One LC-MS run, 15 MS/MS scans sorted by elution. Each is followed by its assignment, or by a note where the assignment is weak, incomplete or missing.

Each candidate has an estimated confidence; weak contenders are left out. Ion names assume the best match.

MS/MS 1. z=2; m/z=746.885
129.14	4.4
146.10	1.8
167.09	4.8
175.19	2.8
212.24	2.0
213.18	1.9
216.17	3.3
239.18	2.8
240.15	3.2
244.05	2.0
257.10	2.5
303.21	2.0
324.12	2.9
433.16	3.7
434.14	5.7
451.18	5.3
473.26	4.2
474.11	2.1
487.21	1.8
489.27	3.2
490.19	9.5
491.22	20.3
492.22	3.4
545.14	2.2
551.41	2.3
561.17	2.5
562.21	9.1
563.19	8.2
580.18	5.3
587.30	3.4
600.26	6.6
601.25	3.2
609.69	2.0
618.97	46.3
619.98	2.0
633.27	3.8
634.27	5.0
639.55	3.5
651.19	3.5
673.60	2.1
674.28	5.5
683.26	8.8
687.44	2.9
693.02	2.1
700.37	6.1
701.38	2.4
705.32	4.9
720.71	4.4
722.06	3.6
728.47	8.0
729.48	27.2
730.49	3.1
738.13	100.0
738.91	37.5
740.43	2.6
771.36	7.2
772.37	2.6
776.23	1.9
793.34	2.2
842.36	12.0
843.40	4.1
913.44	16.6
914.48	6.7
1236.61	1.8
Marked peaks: 175.19 is y1; 239.18 is b2-H2O; 240.15 is b2-NH3; 257.10 is b2; 433.16 is b3-H2O; 434.14 is b3-NH3; 451.18 is b3; 473.26 is y4; 562.21 is b4-H2O; 580.18 is b4; 587.30 is y5; 618.97 is y11^2; 633.27 is b5-H2O; 634.27 is b5-NH3; 651.19 is b5; 683.26 is y12^2 or y6-NH3; 700.37 is y6; 701.38 is y6 iso1; 705.32 is b6-NH3; 738.13 is parent-H2O^2; 771.36 is y7; 772.37 is y7 iso1; 776.23 is b7-NH3; 793.34 is b7; 842.36 is y8; 843.40 is y8 iso1; 913.44 is y9; 914.48 is y9 iso1; 1236.61 is y11
Proposed sequence: QQH[Carbamidomethyl]EAAALNAVQR [more likely than not, 75%]; something else [less likely, 25%]

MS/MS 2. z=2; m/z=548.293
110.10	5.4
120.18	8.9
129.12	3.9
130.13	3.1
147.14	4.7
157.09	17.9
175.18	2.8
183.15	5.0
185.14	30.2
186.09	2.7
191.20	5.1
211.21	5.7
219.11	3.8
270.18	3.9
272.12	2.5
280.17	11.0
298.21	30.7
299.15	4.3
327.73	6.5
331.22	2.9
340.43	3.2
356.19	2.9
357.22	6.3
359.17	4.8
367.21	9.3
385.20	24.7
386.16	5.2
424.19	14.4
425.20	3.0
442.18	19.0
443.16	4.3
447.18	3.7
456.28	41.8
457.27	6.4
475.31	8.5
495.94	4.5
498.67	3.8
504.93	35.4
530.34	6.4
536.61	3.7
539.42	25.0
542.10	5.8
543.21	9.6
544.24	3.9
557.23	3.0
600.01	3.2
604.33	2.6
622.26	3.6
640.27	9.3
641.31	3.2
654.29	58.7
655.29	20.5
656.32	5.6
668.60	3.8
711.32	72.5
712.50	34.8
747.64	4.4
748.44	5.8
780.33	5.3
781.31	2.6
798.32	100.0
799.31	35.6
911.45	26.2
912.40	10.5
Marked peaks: 129.12 is b1; 157.09 is y1-H2O; 175.18 is y1; 424.19 is y4-H2O; 442.18 is y4; 443.16 is y4 iso1; 475.31 is y9-H2O^2; 557.23 is b5; 654.29 is b6; 655.29 is b6 iso1
Proposed sequence: [Carbamidomethyl]-AVAEEPPGLR [about even, 40%]; something else [about even, 60%]

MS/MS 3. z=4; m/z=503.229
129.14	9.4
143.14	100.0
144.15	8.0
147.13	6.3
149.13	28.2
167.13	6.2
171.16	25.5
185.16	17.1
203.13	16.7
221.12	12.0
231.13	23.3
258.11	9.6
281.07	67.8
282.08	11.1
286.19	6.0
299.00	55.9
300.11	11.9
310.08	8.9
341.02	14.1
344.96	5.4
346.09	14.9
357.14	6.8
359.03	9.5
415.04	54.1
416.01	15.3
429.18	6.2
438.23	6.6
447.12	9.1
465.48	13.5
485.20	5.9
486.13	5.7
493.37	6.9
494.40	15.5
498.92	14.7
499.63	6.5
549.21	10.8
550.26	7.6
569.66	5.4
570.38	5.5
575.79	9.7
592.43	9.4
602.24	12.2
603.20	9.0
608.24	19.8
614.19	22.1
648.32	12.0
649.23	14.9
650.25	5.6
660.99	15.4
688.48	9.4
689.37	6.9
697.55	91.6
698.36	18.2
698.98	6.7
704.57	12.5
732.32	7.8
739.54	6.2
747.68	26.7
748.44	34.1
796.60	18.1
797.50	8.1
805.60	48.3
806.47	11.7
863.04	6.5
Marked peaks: 129.14 is y1-H2O; 143.14 is a2; 147.13 is y1; 171.16 is b2; 258.11 is a3; 286.19 is b3; 310.08 is y2; 429.18 is y3-H2O; 447.12 is y3; 465.48 is y12^3; 575.79 is y15^3; 592.43 is y10^2; 614.19 is y16^3; 649.23 is y11^2; 697.55 is y12^2; 732.32 is y6; 805.60 is y14^2; 863.04 is y15^2
Proposed sequence: GLDDDTPLH[Carbamidomethyl]DAANNGHYK [about even, 50%]; GLDDDTPLHD[Carbamidomethyl]AANNGHYK [less likely, 10%]; GLDDDTPLHDAANNGH[Carbamidomethyl]YK [less likely, 5%]; something else [less likely, 35%]
The doubt is over which residue is modified.

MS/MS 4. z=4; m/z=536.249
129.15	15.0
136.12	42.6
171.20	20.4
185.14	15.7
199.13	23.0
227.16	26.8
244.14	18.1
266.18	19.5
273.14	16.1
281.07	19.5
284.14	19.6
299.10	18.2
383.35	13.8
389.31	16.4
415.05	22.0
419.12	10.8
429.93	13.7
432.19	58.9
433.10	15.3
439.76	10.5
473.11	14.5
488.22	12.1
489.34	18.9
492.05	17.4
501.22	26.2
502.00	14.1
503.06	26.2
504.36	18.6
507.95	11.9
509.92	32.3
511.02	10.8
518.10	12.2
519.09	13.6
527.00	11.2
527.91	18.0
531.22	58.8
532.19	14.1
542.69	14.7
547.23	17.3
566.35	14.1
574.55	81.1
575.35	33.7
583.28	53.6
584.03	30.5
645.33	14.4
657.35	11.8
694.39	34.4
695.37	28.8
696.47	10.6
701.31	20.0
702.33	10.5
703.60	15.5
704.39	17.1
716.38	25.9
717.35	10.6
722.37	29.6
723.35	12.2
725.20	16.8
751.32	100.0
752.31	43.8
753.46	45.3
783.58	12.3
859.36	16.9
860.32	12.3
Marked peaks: 136.12 is Y immonium; 266.18 is b2 or y4^2; 432.19 is y3; 433.10 is y3 iso1; 489.34 is y8^2; 509.92 is b8^2; 531.22 is y4; 532.19 is y4 iso1; 583.28 is b9^2; 694.39 is y5; 751.32 is y6; 752.31 is y6 iso1
Proposed sequence: QHDFFK[Carbamidomethyl]SAM[Oxidation]PEGYVQER [more likely than not, 70%]; something else [less likely, 30%]

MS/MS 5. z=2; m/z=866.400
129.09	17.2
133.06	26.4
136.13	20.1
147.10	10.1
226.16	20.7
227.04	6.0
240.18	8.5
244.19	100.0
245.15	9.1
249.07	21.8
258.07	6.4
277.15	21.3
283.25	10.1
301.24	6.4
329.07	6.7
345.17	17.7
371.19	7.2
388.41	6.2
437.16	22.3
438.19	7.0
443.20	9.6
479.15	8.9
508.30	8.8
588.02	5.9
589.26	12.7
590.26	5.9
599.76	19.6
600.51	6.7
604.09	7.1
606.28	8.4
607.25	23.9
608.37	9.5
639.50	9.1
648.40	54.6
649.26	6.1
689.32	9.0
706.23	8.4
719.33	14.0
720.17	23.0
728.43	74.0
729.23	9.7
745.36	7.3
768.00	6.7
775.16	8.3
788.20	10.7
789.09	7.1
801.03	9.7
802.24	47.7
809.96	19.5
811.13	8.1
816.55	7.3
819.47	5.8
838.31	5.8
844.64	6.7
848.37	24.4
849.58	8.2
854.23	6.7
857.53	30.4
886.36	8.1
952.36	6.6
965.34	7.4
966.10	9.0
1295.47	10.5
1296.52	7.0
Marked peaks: 129.09 is y1-H2O; 136.13 is Y immonium; 147.10 is y1; 226.16 is y2-H2O; 244.19 is y2; 249.07 is a2; 277.15 is b2; 345.17 is y3; 437.16 is b3; 438.19 is b3 iso1; 508.30 is y4; 589.26 is y5-H2O; 599.76 is y9^2; 607.25 is y5; 608.37 is y5 iso1; 648.40 is y10^2; 719.33 is b5; 728.43 is y11^2; 809.96 is y12^2; 857.53 is parent-H2O^2; 1295.47 is y10; 1296.52 is y10 iso1
Proposed sequence: LYC[Carbamidomethyl]PK[Carbamidomethyl]C[Carbamidomethyl]MDVYTPK [more likely than not, 65%]; LYC[Carbamidomethyl]PKC[Carbamidomethyl]M[Carbamidomethyl]DVYTPK [less likely, 5%]; something else [less likely, 30%]
The doubt is over which residue is modified.

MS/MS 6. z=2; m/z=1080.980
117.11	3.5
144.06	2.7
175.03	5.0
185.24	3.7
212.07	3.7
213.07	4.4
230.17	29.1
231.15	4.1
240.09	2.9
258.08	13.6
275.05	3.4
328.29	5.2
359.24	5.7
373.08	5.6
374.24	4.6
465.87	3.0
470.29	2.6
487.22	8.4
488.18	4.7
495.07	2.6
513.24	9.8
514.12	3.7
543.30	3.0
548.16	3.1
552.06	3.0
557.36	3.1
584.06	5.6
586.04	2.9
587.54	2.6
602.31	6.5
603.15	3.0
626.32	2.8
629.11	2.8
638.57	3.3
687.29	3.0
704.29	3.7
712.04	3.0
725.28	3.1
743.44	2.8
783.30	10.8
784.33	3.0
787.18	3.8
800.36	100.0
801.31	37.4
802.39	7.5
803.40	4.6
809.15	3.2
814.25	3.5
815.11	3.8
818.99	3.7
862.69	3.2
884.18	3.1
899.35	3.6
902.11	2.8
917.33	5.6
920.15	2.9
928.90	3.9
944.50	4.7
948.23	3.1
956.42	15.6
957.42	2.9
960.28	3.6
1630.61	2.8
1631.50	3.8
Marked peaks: 117.11 is a1; 175.03 is y1; 230.17 is a2; 240.09 is b2-H2O; 258.08 is b2; 359.24 is y3; 373.08 is b3; 470.29 is y4-NH3; 487.22 is y4; 513.24 is b5-H2O; 543.30 is y10^2; 783.30 is y7-NH3; 784.33 is y7-NH3 iso1; 800.36 is y7; 801.31 is y7 iso1; 814.25 is b8-H2O; 899.35 is y8; 956.42 is y9; 957.42 is y9 iso1; 1630.61 is y15
Proposed sequence: [Carbamidomethyl]-SIDGTADDEDEGVPTDQAIR [more likely than not, 70%]; something else [less likely, 30%]

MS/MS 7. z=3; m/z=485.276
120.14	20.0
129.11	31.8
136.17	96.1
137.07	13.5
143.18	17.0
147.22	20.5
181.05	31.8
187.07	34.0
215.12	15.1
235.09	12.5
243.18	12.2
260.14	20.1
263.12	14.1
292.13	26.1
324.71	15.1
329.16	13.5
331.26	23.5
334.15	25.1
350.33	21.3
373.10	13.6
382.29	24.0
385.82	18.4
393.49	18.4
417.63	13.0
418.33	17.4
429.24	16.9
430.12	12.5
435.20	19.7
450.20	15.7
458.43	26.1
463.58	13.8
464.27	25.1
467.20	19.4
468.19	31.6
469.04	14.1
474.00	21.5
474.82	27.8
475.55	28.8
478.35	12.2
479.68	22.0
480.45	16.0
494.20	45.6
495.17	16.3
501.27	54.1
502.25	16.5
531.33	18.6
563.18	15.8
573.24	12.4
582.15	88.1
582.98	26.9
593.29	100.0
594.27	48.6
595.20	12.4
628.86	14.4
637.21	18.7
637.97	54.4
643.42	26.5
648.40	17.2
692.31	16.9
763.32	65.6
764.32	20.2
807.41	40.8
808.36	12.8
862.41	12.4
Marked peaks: no ion series assigned
Proposed sequence: not identified

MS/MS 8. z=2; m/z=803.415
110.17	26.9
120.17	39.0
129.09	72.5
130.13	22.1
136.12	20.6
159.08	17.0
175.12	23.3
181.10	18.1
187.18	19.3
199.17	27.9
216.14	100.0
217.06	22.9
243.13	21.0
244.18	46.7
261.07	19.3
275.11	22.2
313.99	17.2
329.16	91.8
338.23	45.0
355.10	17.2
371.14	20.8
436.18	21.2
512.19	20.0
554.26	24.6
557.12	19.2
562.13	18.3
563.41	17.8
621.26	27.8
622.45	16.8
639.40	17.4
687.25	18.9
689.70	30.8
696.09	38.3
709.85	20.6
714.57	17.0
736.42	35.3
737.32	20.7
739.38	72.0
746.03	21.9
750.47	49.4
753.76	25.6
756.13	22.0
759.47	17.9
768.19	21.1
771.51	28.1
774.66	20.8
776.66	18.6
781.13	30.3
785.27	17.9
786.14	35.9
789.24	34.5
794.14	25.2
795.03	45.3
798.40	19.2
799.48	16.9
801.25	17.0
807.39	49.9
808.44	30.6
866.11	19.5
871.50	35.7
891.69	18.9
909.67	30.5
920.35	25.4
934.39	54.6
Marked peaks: 120.17 is F immonium; 175.12 is y1; 199.17 is b2-NH3; 216.14 is b2; 329.16 is b3; 436.18 is y3; 557.12 is b5; 621.26 is y4; 639.40 is y10^2; 696.09 is y11^2; 736.42 is y5; 737.32 is y5 iso1; 807.39 is y6; 808.44 is y6 iso1; 920.35 is y7
Proposed sequence: SQLIDELADK[Carbamidomethyl]FNR [more likely than not, 75%]; something else [less likely, 25%]

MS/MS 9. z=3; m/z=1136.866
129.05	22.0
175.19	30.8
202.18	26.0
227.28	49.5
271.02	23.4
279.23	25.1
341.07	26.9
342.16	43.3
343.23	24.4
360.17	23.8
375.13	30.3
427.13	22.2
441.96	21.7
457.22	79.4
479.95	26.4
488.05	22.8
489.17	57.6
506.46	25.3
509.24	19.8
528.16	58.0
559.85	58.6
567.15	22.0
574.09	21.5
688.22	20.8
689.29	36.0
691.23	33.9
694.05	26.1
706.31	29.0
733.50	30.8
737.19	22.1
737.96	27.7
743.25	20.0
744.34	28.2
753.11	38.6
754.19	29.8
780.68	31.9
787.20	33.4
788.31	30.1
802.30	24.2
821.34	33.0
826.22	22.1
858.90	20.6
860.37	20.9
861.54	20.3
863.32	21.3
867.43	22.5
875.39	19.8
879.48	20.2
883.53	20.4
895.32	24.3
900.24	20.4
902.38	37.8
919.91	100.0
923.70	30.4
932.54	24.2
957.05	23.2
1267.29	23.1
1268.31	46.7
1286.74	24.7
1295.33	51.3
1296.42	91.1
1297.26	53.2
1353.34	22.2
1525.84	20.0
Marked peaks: 175.19 is y1; 202.18 is b2; 271.02 is b3-H2O; 342.16 is y3-H2O or b4-H2O; 360.17 is y3 or b4; 457.22 is y4; 488.05 is b5; 528.16 is y5; 688.22 is b7-H2O; 706.31 is b7; 787.20 is y7; 802.30 is b8-NH3; 902.38 is y8; 919.91 is y16^2; 1267.29 is y22^2; 1286.74 is y23-H2O^2; 1295.33 is y23^2
Proposed sequence: NSSAQAFLGPENPEEPYLDGINYN[Deamidated]C[Carbamidomethyl]VAPGKR [more likely than not, 80%]; something else [less likely, 20%]

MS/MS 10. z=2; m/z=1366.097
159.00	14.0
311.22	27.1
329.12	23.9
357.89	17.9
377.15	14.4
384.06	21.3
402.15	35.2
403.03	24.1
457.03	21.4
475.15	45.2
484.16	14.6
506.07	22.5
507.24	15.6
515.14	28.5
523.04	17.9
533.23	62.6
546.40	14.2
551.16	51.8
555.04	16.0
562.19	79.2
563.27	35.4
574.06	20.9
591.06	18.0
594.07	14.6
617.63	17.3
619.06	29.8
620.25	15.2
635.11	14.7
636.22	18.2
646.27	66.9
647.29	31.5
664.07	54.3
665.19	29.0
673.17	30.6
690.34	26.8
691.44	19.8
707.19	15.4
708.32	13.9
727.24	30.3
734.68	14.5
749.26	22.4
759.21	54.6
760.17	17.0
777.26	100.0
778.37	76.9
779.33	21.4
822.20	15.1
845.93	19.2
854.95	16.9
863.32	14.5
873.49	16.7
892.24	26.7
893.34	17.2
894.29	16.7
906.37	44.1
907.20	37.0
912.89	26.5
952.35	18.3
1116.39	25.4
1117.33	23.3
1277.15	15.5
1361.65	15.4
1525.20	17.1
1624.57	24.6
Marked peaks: 159.00 is b2; 402.15 is b4-H2O; 523.04 is a5; 533.23 is b5-H2O; 551.16 is b5; 562.19 is y5; 563.27 is y5 iso1; 636.22 is a6; 646.27 is b6-H2O; 647.29 is b6-H2O iso1; 664.07 is b6; 665.19 is b6 iso1; 673.17 is y6-NH3; 690.34 is y6; 749.26 is a7; 759.21 is b7-H2O or y7-H2O; 777.26 is y7 or b7; 892.24 is b8; 893.34 is b8 iso1; 906.37 is y8; 1116.39 is y10; 1361.65 is y12
Proposed sequence: SAC[Carbamidomethyl]TMLLDSEVYNMPLESQGDENK [highly likely, 90%]

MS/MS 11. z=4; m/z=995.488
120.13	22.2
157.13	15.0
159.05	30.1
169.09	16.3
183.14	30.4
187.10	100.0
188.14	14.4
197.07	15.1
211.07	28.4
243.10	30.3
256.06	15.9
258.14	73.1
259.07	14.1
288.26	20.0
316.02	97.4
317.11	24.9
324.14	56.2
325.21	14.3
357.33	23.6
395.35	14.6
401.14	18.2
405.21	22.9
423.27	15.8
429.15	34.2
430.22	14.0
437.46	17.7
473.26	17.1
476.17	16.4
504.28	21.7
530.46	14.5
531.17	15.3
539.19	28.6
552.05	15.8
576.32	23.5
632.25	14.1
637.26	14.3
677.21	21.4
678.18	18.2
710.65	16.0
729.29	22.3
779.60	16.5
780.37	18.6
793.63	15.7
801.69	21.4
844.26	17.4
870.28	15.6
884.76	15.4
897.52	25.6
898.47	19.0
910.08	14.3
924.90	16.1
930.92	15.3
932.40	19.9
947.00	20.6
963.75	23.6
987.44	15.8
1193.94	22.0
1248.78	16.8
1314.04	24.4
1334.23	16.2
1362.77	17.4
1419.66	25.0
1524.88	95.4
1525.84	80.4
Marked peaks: 120.13 is F immonium; 159.05 is a2; 169.09 is b2-H2O; 187.10 is b2; 288.26 is a3; 316.02 is b3; 429.15 is b4; 539.19 is y5; 576.32 is b5; 637.26 is y6-NH3; 677.21 is b6; 897.52 is y9; 898.47 is y9 iso1; 932.40 is b9; 1248.78 is y24^2; 1362.77 is y26^2; 1419.66 is y27^2
Proposed sequence: GEELFTGVVPILVELDGDVNGHK[Carbamidomethyl]FSVSGEGEGDATYGK [less likely, 20%]; GEELFTGVVPILVELDGDVNGH[Carbamidomethyl]KFSVSGEGEGDATYGK [less likely, 10%]; something else [more likely than not, 70%]
The doubt is over which residue is modified.

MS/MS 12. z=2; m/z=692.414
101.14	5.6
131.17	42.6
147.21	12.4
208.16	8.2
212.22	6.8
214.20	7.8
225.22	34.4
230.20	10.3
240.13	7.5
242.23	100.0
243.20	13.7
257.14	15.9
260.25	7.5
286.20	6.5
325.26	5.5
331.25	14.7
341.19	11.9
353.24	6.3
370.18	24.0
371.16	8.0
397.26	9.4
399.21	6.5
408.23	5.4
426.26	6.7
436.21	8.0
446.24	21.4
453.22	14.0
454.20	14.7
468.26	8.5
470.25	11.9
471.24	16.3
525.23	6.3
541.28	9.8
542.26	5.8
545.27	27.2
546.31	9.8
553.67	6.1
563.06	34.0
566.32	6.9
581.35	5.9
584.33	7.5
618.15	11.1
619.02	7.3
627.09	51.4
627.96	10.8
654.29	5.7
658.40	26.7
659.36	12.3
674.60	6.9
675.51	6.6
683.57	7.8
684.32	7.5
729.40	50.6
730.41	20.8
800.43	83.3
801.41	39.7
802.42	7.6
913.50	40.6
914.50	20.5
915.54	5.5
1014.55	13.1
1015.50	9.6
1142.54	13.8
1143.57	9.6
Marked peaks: 147.21 is y1; 214.20 is a2; 242.23 is b2 or y2-H2O; 260.25 is y2; 331.25 is y3; 353.24 is b3-NH3; 370.18 is b3; 371.16 is b3 iso1; 446.24 is y4; 453.22 is b4-H2O; 454.20 is b4-NH3; 471.24 is b4; 545.27 is y5; 546.31 is y5 iso1; 566.32 is b5-H2O; 584.33 is b5; 658.40 is y6; 659.36 is y6 iso1; 683.57 is parent-H2O^2; 729.40 is y7; 730.41 is y7 iso1; 800.43 is y8; 801.41 is y8 iso1; 913.50 is y9; 914.50 is y9 iso1; 1014.55 is y10; 1015.50 is y10 iso1; 1142.54 is y11; 1143.57 is y11 iso1
Proposed sequence: IQQTLAAIVDAIK [almost certain, 99%]

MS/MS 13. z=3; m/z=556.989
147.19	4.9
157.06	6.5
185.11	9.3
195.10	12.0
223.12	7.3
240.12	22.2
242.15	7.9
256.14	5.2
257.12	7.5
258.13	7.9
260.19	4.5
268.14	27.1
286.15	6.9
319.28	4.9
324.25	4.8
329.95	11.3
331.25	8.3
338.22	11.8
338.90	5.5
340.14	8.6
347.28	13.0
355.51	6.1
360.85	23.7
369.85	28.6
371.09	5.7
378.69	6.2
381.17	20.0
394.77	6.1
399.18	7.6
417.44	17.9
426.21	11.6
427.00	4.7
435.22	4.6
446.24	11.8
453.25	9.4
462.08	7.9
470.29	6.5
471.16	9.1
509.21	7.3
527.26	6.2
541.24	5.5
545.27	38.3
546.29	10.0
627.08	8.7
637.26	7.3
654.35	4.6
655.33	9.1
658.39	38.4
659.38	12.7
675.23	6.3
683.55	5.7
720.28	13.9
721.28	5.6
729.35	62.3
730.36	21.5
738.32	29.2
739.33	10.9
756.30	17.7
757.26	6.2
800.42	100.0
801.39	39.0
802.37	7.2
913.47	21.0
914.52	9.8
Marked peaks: 147.19 is y1; 242.15 is y2-H2O; 258.13 is a2; 260.19 is y2; 268.14 is b2-H2O; 286.15 is b2; 329.95 is y6^2; 331.25 is y3; 381.17 is b3-H2O; 399.18 is b3; 426.21 is b7-H2O^2; 435.22 is b7^2; 446.24 is y4; 471.16 is b8^2; 509.21 is b4-H2O; 545.27 is y5; 546.29 is y5 iso1; 637.26 is b5-H2O; 655.33 is b5; 658.39 is y6; 659.38 is y6 iso1; 729.35 is y7; 730.36 is y7 iso1; 738.32 is b6-H2O; 756.30 is b6; 757.26 is b6 iso1; 800.42 is y8; 801.39 is y8 iso1; 913.47 is y9; 914.52 is y9 iso1
Proposed sequence: [Carbamidomethyl]-EVIQQTLAAIVDAIK [about even, 45%]; E[Carbamidomethyl]VIQQTLAAIVDAIK [less likely, 20%]; something else [less likely, 35%]
The doubt is over which residue is modified.

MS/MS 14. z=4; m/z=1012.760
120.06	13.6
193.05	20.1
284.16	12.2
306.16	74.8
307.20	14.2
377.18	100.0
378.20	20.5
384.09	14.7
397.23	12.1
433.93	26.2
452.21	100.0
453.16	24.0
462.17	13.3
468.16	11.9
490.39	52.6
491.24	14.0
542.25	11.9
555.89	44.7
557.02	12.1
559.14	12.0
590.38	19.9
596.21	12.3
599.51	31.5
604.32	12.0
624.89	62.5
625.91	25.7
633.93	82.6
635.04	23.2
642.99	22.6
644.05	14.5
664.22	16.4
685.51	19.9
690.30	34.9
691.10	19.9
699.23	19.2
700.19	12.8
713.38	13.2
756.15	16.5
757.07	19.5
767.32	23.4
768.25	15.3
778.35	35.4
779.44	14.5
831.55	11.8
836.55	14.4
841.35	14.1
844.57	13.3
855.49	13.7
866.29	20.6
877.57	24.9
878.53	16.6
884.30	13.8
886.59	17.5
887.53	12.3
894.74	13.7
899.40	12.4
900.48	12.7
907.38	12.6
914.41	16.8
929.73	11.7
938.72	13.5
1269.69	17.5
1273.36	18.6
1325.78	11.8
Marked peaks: 284.16 is y2; 384.09 is b3; 433.93 is b7^2; 452.21 is y4; 453.16 is y4 iso1; 490.39 is b8^2; 555.89 is b9^2; 599.51 is b10^2; 642.99 is b11^2; 664.22 is y6; 699.23 is b12^2; 756.15 is b13^2; 778.35 is y7; 779.44 is y7 iso1; 866.29 is b7; 877.57 is y8; 878.53 is y8 iso1; 884.30 is y24^3; 900.48 is b15^2; 938.72 is y17^2; 1325.78 is y24^2
Proposed sequence: VHM[Oxidation]HMVDLMSSIIC[Carbamidomethyl]EGDTVSQELLDTVLVNLVPAHK at M+1 [more likely than not, 70%]; VHMHM[Oxidation]VDLMSSIIC[Carbamidomethyl]EGDTVSQELLDTVLVNLVPAHK at M+1 [less likely, 25%]
The doubt is over which residue is modified.

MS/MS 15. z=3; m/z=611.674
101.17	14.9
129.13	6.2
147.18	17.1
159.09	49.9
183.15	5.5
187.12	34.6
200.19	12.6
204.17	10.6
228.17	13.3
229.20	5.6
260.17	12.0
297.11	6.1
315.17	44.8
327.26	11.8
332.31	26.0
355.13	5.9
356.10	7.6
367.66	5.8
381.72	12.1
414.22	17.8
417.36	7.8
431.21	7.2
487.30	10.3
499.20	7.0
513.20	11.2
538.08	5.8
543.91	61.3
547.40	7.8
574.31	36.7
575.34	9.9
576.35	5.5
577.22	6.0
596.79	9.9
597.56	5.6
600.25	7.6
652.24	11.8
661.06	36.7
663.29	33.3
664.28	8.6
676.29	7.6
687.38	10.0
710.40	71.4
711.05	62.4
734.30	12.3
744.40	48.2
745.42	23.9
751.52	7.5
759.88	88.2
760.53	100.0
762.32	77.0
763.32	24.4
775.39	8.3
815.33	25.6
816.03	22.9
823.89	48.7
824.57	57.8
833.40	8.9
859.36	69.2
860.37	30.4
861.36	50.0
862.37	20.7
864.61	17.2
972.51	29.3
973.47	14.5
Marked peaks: no ion series assigned
Proposed sequence: no confident match

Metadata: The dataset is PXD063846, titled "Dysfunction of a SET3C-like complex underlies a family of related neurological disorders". Sample species: Mus musculus. Immunoprecipitation of tagged baits from transfected human 293 cells; in-gel or FASP trypsin digestion; nanoLC on 50 cm EASY-Spray C18 column, 190 min gradient; Orbitrap Fusion Lumos DDA or Orbitrap Exploris 480 DIA; MaxQuant. Sample conditions: material: cells; treatment: bait: wild-type EGFP-ANKRD11. Proteolytic enzyme: trypsin. Fragmentation was carried out by HCD. Low-resolution MS/MS; allow 0.5 m/z on fragment masses.